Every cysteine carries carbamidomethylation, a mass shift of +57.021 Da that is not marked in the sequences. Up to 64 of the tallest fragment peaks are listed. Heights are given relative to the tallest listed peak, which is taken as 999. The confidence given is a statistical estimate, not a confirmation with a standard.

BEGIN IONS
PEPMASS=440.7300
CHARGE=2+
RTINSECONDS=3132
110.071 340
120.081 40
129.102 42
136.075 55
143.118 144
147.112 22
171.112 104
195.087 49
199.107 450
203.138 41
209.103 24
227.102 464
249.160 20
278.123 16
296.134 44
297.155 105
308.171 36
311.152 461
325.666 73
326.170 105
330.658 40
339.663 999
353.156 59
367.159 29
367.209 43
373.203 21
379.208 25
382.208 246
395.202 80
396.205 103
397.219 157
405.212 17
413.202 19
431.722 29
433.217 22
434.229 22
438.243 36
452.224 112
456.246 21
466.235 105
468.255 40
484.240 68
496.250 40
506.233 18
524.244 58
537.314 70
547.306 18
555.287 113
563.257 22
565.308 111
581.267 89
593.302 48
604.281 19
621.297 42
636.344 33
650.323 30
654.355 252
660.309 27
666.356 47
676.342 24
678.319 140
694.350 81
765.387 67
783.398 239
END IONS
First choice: PEVSAHGIA
ID confidence: confident, 99%
Intensity explained: 75%
Cleavages seen: 8 of 8
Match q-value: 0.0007
Precursor neutral mass: 879.445 Da
Termini: one end was not made by the enzyme
Order not fixed by the main ion series: none
Ions assigned:
Imm-H	110.071
int GI-CO	143.118
int GI	171.112
int HG	195.087
a2	199.107
y2	203.138
int AH	209.103
b2	227.102
int SAH-H2O	278.123
int SAH	296.134
int HGI	308.171
b6++	311.152
b3	326.170
b7-H2O++	330.658
b7++	339.663
int SAHG	353.156
y4-H2O	379.208
int VSAH	395.202
b8++	396.205
y4	397.219
b4	413.202
parent-H2O++	431.722
a5	456.246
y5	468.255
b5	484.240
y6	555.287
a6	593.302
b6	621.297
y7-H2O	636.344
a7	650.323
y7	654.355
b7-H2O	660.309
b7	678.319
y8-H2O	765.387
y8	783.398

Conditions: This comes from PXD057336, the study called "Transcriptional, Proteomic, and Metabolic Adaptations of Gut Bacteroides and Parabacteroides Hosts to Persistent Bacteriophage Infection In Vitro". Proteolytic enzyme: trypsin. Instrument: Orbitrap Exploris 480, HCD.